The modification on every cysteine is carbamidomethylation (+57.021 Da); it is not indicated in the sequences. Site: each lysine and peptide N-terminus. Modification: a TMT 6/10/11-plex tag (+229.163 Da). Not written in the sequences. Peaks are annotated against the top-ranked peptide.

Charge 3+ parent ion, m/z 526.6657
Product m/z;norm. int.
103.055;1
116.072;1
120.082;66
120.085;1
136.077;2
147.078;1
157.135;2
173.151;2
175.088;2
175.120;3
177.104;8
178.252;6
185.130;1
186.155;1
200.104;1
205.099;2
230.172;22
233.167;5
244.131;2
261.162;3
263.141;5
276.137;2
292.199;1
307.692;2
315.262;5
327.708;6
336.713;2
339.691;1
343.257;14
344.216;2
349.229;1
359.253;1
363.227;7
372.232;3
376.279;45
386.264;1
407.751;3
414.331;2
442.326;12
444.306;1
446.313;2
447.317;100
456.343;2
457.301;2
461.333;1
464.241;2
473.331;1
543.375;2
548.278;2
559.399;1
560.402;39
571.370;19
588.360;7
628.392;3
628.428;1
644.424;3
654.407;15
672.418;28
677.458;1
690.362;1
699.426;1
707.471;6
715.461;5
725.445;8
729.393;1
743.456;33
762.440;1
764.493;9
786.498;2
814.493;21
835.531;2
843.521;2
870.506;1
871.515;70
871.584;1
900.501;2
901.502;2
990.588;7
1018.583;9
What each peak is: 376.279 = y1, 447.317 = y2, 560.402 = y3, 707.471 = y4, 764.493 = y5, 835.531 = y6, 343.257 = b1, 442.326 = b2, 571.370 = b3, 672.418 = b4, 743.456 = b5, 814.493 = b6, 871.515 = b7, 1018.583 = b8, 359.253 = y1-NH3, 990.588 = y8-NH3, 654.407 = b4-H2O, 725.445 = b5-H2O, 315.262 = a1, 414.331 = a2, 543.375 = a3, 644.424 = a4, 715.461 = a5, 786.498 = a6, 843.521 = a7, 157.135 = int(LA-CO), 177.104 = int(GF-CO), 185.130 = int(LA), 200.104 = int(AAG), 205.099 = int(GF), 233.167 = int(FL-CO), 244.131 = int(TAA), 261.162 = int(FL), 276.137 = int(AGF), 120.082 = immonium F, 230.172 = tag ion
Candidate: LVETAAGFLAK [99%]
Precursor mass error: +10.0 ppm
Intensity explained: 86%
Bonds covered: 10 of 10
Protein: Transcriptional regulator, AbrB family (Dhaf_0133, B8FZB9)
Protein's organism: Desulfitobacterium hafniense
Measured neutral mass: 1576.975 Da
Order taken from the database: none

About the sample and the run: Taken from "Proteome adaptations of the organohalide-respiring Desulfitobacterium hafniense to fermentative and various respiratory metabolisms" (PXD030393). This one is from Desulfitobacterium hafniense DCB-2. Sample details: strain: DCB-2; material: cells; extract: OFF-Gel peptide fraction; fraction: 07. Digestion protease: trypsin. MS/MS on Orbitrap Fusion Lumos, fragmentation by HCD.